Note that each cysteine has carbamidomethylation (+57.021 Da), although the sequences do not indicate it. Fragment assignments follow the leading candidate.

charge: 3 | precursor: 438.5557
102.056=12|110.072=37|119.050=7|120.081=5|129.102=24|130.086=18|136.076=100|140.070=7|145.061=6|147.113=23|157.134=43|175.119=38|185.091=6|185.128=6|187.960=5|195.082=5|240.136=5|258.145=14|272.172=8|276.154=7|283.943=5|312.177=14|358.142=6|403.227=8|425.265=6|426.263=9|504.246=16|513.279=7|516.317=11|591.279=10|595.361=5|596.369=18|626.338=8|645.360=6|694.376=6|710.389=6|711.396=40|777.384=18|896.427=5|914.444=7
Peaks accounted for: y1 147.113; y2 276.154; y4 504.246; y5 591.279; y7 777.384; y8 914.444; b2 185.128; y1-H2O 129.102; y1-NH3 130.086; y2-H2O 258.145; y8-H2O 896.427; a2 157.134; internal PME 358.142; imm. E 102.056; imm. H 110.072
Rank 1: ALNTHSVSPMEK (almost certain)
Precursor mass error: +0.6 ppm
Explained intensity: 42%
Bonds covered: 7 of 11
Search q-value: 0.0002
Protein match: Protein RRP5 homolog (Pdcd11, D3ZNI3)
Protein positions: 1137-1148
Species: Rattus norvegicus
Observed mass: 1312.645 Da

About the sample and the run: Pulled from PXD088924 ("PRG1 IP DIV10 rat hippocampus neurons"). The sample originates from Rattus norvegicus. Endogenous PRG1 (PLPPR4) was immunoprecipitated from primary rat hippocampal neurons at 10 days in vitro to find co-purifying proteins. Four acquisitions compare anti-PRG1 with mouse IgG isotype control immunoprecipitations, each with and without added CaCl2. The sample: material: primary hippocampal neurons, immunoprecipitate; time: 10 days in vitro. Enzyme: trypsin. The measurements were made on Q Exactive HF-X. Note that fragments of known charge are reported as if singly charged.